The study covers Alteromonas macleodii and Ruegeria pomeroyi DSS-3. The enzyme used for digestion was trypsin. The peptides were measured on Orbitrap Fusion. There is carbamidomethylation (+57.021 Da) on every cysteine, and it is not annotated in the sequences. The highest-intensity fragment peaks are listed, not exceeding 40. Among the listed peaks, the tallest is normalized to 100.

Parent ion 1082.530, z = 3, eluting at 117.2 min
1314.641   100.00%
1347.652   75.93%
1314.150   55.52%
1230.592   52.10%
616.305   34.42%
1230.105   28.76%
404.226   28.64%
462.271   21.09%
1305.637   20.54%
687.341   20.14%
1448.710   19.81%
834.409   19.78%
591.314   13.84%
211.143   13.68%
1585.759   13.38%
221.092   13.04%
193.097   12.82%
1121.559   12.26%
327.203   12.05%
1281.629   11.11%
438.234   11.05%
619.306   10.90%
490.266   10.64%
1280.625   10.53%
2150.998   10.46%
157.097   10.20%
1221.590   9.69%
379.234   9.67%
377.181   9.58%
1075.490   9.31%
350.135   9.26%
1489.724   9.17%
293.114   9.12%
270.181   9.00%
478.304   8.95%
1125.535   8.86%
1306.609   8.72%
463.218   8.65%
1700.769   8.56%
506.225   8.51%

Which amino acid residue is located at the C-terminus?
Arginine, symbol R.

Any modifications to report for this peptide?
None to report.

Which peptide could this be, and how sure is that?
GVLGYEPAPLVSTDFNHTPESSIFAPDQTR, 0.99

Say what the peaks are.
157.097 → b_2
193.097 → int(GY-CO)
211.143 → int(PL)
221.092 → int(GY)
270.181 → b_3
293.114 → int(YE)
327.203 → b_4
350.135 → int(GYE)
379.234 → int(PAPL)
404.226 → y_3
462.271 → a_5
463.218 → int(LGYE)
478.304 → int(PAPLV)
490.266 → b_5
591.314 → a_6
616.305 → y_5
619.306 → b_6
687.341 → y_6
834.409 → y_7
1075.490 → y_19++
1121.559 → y_10
1221.590 → y_22-NH3++
1230.105 → y_22++
1305.637 → y_24-NH3++
1314.150 → y_24++
1314.641 → y_24++ isotope
1347.652 → y_12
1448.710 → y_13
1585.759 → y_14

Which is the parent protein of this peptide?
Glyceraldehyde-3-phosphate dehydrogenase, type I (gap-3, Q5LRD1, Ruegeria pomeroyi), residues 270 to 299.

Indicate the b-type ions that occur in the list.
b2, b3, b4, b5 and b6.